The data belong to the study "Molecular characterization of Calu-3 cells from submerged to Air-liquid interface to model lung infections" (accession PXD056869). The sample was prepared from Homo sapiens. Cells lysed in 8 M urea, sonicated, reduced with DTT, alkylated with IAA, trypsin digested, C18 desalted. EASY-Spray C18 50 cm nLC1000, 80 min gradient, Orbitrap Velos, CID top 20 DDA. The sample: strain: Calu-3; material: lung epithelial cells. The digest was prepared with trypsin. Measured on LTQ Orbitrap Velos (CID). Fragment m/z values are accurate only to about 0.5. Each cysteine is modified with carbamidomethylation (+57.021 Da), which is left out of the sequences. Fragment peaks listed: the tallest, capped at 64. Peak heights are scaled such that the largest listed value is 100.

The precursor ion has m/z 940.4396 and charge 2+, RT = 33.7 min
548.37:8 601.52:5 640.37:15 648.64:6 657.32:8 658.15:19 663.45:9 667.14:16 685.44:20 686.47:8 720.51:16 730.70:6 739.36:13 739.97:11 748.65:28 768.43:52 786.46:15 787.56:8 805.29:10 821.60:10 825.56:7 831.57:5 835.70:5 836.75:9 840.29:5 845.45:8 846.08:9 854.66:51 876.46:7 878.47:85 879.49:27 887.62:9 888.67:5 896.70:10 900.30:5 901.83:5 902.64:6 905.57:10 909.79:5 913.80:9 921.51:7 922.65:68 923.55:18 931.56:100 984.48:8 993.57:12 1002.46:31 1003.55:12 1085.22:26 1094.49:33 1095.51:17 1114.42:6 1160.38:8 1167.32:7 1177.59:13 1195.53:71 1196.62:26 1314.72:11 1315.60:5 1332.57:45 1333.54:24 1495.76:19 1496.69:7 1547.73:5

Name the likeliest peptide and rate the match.
GDVIYHTTDGTGGCISAR, 99%

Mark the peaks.
| m/z | ion |
|---|---|
| 548.37 | b5 |
| 657.32 | a6 |
| 663.45 | y6 |
| 667.14 | y13^2 or b6-H2O |
| 685.44 | b6 |
| 686.47 | b6 M+1 |
| 720.51 | y7 |
| 748.65 | y14^2 |
| 768.43 | b7-H2O |
| 786.46 | b7 |
| 787.56 | b7 M+1 |
| 805.29 | y15^2 |
| 821.60 | y8 |
| 845.45 | y16-H2O^2 |
| 854.66 | y16^2 |
| 878.47 | y9 |
| 879.49 | y9 M+1 |
| 887.62 | b8 |
| 888.67 | b8 M+1 |
| 931.56 | precursor-H2O^2 |
| 984.48 | b9-H2O |
| 993.57 | y10 |
| 1002.46 | b9 |
| 1003.55 | b9 M+1 |
| 1094.49 | y11 |
| 1095.51 | y11 M+1 |
| 1160.38 | b11 |
| 1177.59 | y12-H2O |
| 1195.53 | y12 |
| 1196.62 | y12 M+1 |
| 1314.72 | y13-H2O |
| 1332.57 | y13 |
| 1333.54 | y13 M+1 |
| 1495.76 | y14 |
| 1496.69 | y14 M+1 |
| 1547.73 | b15 |